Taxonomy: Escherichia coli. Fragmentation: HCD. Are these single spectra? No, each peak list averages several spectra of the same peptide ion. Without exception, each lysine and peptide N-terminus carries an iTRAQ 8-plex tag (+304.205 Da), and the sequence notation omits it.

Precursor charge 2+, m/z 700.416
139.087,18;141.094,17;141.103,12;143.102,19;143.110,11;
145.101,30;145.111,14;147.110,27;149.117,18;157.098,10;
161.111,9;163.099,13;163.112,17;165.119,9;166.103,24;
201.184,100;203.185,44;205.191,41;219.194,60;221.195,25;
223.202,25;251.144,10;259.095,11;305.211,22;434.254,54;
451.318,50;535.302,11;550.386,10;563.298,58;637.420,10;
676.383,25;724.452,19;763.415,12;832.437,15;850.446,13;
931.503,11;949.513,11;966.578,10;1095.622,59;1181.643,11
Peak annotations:
* 305.211 = whole tag
* 434.254 = b1
* 451.318 = y1
* 535.302 = a2
* 550.386 = y2
* 563.298 = b2
* 637.420 = y3
* 676.383 = b3
* 724.452 = y4
* 763.415 = b4
* 832.437 = b5-H2O
* 850.446 = b5
* 931.503 = b6-H2O
* 949.513 = b6
* 966.578 = y6
Best match: EEISSVK
Chance of being right: 0.99
Could also be: none
Formula: C47[13C]14H106N14[15N]2O20 | Backbone bonds with an ion: 6 of 6 | Species: Escherichia coli